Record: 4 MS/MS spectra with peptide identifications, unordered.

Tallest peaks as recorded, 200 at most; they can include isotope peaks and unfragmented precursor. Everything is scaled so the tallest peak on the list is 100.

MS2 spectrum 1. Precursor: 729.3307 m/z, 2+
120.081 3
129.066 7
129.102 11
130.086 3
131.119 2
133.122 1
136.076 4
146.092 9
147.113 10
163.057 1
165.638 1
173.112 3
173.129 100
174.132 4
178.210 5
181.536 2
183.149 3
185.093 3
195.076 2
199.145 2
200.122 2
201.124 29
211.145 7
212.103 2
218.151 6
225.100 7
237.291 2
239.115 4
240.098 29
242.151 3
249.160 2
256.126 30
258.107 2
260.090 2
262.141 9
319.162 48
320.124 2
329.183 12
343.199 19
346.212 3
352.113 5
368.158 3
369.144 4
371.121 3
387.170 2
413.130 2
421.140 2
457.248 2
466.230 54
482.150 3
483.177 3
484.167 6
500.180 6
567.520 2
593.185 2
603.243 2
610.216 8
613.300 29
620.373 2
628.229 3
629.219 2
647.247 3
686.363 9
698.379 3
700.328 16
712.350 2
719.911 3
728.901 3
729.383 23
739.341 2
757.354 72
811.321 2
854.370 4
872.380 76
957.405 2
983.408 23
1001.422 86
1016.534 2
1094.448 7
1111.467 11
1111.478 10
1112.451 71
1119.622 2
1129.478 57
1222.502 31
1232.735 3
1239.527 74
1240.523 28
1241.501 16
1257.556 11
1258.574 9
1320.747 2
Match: SLQQEDGSFFGDK - 99%
PTMs: none
Neutral mass: 1456.647 Da
Assigned peaks: immonium F at 120.081; y1-H2O at 129.102; y1-NH3 at 130.086; y1 at 147.113; a2 at 173.129; a2 13C at 174.132; b2 at 201.124; internal-QE-H2O at 240.098; internal-LQ at 242.151; internal-QE at 258.107; internal-DGS at 260.090; y2 at 262.141; y3 at 319.162; internal-FGD at 320.124; b3 at 329.183; y4 at 466.230; y5 at 613.300; y6 at 700.328; y7-H2O at 739.341; y7 at 757.354; y8-H2O at 854.370; y8 at 872.380; y9-H2O at 983.408; y9 at 1001.422; y10-H2O at 1111.467; y10-NH3 at 1112.451; y10 at 1129.478; y11-H2O at 1239.527; y11-H2O 13C at 1240.523

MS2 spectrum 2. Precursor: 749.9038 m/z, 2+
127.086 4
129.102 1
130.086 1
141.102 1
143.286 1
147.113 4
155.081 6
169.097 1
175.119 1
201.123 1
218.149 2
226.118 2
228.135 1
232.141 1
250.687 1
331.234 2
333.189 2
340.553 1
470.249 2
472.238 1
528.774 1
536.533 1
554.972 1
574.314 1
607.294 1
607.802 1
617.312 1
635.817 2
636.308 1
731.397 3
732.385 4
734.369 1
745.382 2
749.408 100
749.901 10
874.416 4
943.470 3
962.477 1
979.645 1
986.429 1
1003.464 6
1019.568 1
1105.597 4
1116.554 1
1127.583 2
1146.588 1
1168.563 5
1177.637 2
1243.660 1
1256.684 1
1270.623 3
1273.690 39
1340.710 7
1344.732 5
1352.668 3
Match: GPAPASTFRPADLAK - 90%
PTMs: none
Neutral mass: 1497.793 Da
Assigned peaks: a2 at 127.086; y1-H2O at 129.102; y1-NH3 at 130.086; internal-PA-CO at 141.102; y1 at 147.113; b2 at 155.081; internal-PA at 169.097; y2-NH3 at 201.123; y2 at 218.149; b3 at 226.118; y3 at 331.234; precursor^2+ at 749.901; y10 at 1105.597; b12 at 1168.563; y12 at 1273.690; y13 at 1344.732

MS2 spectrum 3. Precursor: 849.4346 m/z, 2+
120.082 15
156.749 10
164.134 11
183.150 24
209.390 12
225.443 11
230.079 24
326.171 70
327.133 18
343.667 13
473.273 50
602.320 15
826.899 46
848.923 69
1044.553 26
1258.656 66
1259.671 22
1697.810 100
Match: DNPIDVDLTLEGPATK - 90%
PTMs: none
Neutral mass: 1696.855 Da
Assigned peaks: b2 at 230.079; internal-PID at 326.171; b3 at 327.133; y5 at 473.273; y6 at 602.320; y10 at 1044.553; y12 at 1258.656

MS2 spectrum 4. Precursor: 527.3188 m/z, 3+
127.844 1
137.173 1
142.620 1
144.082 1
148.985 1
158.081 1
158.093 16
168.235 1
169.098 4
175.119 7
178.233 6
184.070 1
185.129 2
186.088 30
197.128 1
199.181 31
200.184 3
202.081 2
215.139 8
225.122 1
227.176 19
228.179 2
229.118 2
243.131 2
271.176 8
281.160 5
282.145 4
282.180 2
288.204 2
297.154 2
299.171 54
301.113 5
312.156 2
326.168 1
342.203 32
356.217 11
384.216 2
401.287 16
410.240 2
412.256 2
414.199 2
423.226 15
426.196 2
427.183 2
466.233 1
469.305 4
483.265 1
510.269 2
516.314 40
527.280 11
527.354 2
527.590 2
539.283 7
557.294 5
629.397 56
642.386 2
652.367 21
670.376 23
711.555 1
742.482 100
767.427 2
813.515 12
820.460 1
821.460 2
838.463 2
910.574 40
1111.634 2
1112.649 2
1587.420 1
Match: LIEISNPALIDLIR - 99%
PTMs: none
Neutral mass: 1578.935 Da
Assigned peaks: y1-NH3 at 158.093; internal-PA at 169.098; y1 at 175.119; internal-SN-H2O at 184.070; internal-AL at 185.129; a2 at 199.181; a2 13C at 200.184; internal-SN at 202.081; b2 at 227.176; b2 13C at 228.179; internal-ID at 229.118; y2-NH3 at 271.176; internal-PAL at 282.180; y2 at 288.204; internal-LID at 342.203; b3 at 356.217; y3 at 401.287; b4 at 469.305; y4 at 516.314; y5 at 629.397; a6 at 642.386; b6-H2O at 652.367; b6 at 670.376; y6 at 742.482; b7 at 767.427; y7 at 813.515; b8-H2O at 820.460; b8 at 838.463; y8 at 910.574; y10 at 1111.634

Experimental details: The study's record names Spodoptera frugiperda and Trichoplusia ni. The protease used was trypsin. The peak lists were processed by MaxQuant, which moves fragments of known charge to their 1+ m/z.